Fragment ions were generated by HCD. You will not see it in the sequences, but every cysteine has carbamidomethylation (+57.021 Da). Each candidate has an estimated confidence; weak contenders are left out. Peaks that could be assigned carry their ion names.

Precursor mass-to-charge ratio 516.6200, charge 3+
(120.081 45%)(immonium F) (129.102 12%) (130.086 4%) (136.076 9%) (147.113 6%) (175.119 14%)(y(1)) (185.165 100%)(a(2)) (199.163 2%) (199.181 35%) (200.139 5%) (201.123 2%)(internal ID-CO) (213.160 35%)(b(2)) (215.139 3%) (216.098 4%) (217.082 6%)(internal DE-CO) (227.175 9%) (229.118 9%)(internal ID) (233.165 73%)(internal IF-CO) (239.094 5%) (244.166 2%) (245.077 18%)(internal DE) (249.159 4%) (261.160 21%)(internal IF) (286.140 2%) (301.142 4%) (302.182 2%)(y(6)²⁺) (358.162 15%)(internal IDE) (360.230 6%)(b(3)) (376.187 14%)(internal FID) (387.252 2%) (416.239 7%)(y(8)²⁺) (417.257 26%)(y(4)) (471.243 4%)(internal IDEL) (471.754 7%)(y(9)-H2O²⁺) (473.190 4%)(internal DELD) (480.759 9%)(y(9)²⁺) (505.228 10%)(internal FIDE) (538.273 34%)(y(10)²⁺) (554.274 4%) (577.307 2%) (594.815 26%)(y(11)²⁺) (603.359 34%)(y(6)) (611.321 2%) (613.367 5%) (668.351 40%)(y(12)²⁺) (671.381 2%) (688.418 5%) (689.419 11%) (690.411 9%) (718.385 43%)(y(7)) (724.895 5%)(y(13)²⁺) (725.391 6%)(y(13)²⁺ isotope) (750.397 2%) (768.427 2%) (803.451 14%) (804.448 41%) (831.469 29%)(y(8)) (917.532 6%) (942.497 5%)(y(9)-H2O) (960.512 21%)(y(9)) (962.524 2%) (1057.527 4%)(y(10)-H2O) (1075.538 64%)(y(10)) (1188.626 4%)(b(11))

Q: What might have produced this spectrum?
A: VIFIDELDSVGGKR
Est. probability: 99%
Alternative assignments: nothing close

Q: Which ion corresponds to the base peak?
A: Ion a(2) is the peak at m/z 185.165: the first 2 residues (VI), charge 1+, minus CO.

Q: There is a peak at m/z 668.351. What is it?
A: The peak at m/z 668.351 is the ion y(12)²⁺, which here means the last 12 residues (FIDELDSVGGKR), charge 2+.

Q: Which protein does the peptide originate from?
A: ATP-dependent zinc metalloprotease YME1L1 (YME1L1, Q96TA2), residues 434 to 447.

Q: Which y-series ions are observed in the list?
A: y1, y4, y6, y7, y8, y9, y10, y11, y12 and y13.